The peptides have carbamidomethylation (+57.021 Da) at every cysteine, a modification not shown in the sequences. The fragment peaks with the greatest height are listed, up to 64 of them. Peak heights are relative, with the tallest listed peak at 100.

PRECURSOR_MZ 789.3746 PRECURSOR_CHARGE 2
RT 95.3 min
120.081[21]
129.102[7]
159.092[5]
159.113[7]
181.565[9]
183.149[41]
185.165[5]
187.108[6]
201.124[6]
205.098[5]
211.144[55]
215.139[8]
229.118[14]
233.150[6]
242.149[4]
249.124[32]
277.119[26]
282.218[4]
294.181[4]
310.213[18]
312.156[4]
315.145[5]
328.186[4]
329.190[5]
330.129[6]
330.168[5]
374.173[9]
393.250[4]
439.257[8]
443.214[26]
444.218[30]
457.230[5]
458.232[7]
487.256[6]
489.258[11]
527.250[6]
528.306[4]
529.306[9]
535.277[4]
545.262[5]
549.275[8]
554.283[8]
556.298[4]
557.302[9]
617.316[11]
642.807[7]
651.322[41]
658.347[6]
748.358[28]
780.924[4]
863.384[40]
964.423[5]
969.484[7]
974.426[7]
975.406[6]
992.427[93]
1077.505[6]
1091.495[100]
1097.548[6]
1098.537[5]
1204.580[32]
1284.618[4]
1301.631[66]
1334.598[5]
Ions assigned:
y1 +W 205.10
y3 +RQ 489.26
y4 +Q 617.32
y5 +M 748.36
y6 +D 863.38
y7 +E 992.43
y8 +V 1091.50
y9 +L 1204.58
y10 +P 1301.63
y10^2+ 651.32
b2 +FE 277.12
b3 +P 374.17
b4 +L 487.26
y2-H2O 315.15
y7-NH3 975.41
y10-NH3 1284.62
y10-NH3^2+ 642.81
a2 249.12
int. PL-CO 183.15
int. VE-CO 201.12
int. PL 211.14
int. VE 229.12
int. PLV 310.21
int. EPLV 439.26
int. LVED 457.23
int. PLVED 554.28
imm. F 120.08
imm. W 159.09
Top hit: FEPLVEDMQRQW - confident, 99%
Elemental formula: C71H104N18O21S
Precursor mass error: +0.1 ppm
Explained intensity: 74%
Backbone bonds with an ion: 9 of 11
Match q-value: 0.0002
Source protein: Apolipoprotein E (APOE, P02649)
Protein positions: 283-294
Observed mass: 1576.735 Da

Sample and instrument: Source species: Homo sapiens. Digestion: chymotrypsin. Instrument used: Orbitrap Eclipse. Fragmentation used: HCD.